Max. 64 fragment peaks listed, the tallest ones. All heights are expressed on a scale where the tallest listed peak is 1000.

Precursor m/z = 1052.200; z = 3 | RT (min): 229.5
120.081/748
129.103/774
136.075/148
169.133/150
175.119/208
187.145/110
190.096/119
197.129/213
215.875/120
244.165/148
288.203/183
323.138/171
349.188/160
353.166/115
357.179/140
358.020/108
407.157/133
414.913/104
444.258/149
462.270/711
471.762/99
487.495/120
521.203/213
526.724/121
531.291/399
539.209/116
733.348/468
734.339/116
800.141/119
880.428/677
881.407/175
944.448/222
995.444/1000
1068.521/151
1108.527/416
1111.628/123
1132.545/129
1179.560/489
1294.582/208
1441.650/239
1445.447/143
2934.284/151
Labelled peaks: 175.119 (y1); 288.203 (y2); 531.291 (y4); 733.348 (y6); 880.428 (y7); 995.444 (y8); 1108.527 (y9); 1179.560 (y10); 1294.582 (y11); 1441.650 (y12); 349.188 (b3); 462.270 (b4); 444.258 (b4-H2O); 169.133 (internal PV-CO); 197.129 (internal PV); 357.179 (internal IEN); 120.081 (imm F); 136.075 (imm Y)
Leading candidate: GYKIPVIENLGATLDQFDAIDFSDNEIR with an M+1 precursor (0.90)
Modifications: none | Matched intensity: 63% | Bonds covered: 12 of 27 | Protein match: U2 small nuclear ribonucleoprotein A' (SNRPA1, P09661) | Taxon: Homo sapiens | Measured neutral mass: 3153.578 Da (M+1 peak)

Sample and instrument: organism=Homo sapiens. Cleaved with trypsin. Peptide fragmentation: HCD.